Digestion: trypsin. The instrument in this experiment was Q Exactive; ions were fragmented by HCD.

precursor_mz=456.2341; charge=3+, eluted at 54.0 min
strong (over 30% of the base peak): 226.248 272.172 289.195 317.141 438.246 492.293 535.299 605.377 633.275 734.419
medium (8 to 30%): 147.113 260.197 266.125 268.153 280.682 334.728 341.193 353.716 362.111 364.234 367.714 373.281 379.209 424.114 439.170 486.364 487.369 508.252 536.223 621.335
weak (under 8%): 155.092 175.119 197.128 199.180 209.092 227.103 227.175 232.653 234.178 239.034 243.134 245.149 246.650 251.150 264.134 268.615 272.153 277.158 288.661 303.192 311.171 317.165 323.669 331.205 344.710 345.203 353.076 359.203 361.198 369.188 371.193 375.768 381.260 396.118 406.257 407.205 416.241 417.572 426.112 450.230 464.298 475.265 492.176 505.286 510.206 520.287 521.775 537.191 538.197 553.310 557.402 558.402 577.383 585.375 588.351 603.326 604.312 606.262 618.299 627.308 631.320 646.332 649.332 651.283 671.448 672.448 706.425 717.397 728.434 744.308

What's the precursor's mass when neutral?
The neutral mass is 1365.680 Da, from (m/z − 1.00728) × 3.

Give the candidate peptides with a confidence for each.
1) LLHQLEPPS(+79.97)PR, 0.99

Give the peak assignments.
317.141 → y5(2+)
633.275 → y5
438.246 → y4-H3PO4
272.172 → y2
535.299 → y5-H3PO4
605.377 → b5
734.419 → b6
492.293 → b4
536.223 → y4
367.714 → b6(2+)
364.234 → b3
439.170 → y3
341.193 → y3-H3PO4
362.111 → PPS(+79.97) internal
266.125 → HQ internal
379.209 → LHQ internal
508.252 → HQLE internal
268.153 → y5-H3PO4(2+)
251.150 → LH internal
199.180 → a2
416.241 → b7(2+)
227.103 → EP internal
475.265 → b4-NH3
246.650 → b4(2+)
359.203 → b6-NH3(2+)
577.383 → a5
268.615 → y4(2+)
521.775 → y9-H3PO4(2+)
706.425 → a6
450.230 → parent-H2O(3+)
744.308 → y6-H2O
227.175 → b2
464.298 → a4
303.192 → b5(2+)
618.299 → y10-H2O(2+)
175.119 → y1
717.397 → b6-NH3
627.308 → y10(2+)
588.351 → b5-NH3
371.193 → QLE internal
209.092 → EP-H2O internal
243.134 → LE internal

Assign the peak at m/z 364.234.
m/z 364.234 is labelled b3, which refers to the first 3 residues (LLH), charge 1+.